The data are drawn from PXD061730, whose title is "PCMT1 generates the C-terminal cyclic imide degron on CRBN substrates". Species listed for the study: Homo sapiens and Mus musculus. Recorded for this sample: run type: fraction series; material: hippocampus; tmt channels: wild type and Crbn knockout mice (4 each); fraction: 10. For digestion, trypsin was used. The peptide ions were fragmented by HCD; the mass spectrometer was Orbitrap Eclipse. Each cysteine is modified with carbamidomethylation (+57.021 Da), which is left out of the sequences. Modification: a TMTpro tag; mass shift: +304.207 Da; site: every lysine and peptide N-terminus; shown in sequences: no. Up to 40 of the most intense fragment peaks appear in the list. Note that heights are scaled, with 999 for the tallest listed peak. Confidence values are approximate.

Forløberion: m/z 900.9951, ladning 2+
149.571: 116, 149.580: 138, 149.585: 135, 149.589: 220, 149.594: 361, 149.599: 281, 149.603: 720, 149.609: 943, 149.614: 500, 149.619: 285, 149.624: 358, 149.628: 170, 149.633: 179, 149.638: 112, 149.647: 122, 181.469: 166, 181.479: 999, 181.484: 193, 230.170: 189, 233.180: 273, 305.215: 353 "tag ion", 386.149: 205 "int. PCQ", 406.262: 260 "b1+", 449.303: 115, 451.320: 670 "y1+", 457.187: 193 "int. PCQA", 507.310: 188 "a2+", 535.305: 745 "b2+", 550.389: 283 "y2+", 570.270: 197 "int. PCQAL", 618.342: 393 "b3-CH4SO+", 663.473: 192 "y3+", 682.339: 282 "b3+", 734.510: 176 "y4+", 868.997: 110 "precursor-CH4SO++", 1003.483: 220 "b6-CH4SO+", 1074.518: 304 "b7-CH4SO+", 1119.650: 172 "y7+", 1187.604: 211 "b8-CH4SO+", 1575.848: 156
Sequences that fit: {"TEM[Oxidation]PCQALVK": "very strong, 99%"}
Molecular formula: C65[13C]14H135N15[15N]4O23S2
Monoisotopic mass: 1799.9771 Da
Error: -0.8 ppm
Intensity explained: 43%
Bond coverage: 7 of 9
Organism: Mus musculus